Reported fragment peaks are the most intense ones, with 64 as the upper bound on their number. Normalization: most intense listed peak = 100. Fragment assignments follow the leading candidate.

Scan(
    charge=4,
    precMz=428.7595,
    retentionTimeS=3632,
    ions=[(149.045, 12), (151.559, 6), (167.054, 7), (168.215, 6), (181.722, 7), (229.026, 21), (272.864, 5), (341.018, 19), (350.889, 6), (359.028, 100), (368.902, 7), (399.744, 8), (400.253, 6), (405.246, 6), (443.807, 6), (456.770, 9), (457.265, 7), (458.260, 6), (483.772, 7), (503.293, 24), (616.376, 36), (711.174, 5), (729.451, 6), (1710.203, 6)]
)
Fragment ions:
ion	m/z
y5	503.293
y6	616.376
y7	729.451
b7++	399.744
b8++	456.770
b9-NH3++	483.772
Matches:
1. KRIALTDNALIARSLG, probability 90%
Modifications: none
Calculated monoisotopic mass: 1711.0105 Da
Backbone bonds with an ion: 5 of 15
Taxon: Homo sapiens
Measured neutral mass: 1711.009 Da
Order taken from the database: K1-D7, A12-G16

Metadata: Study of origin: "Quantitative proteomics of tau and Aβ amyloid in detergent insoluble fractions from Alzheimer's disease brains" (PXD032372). The sample comes from Homo sapiens. Sample conditions: material: frontal cortex; clinical group: Alzheimer's disease. The peptides result from digestion with Lys-N. Which instrument and fragmentation? Orbitrap Eclipse and HCD.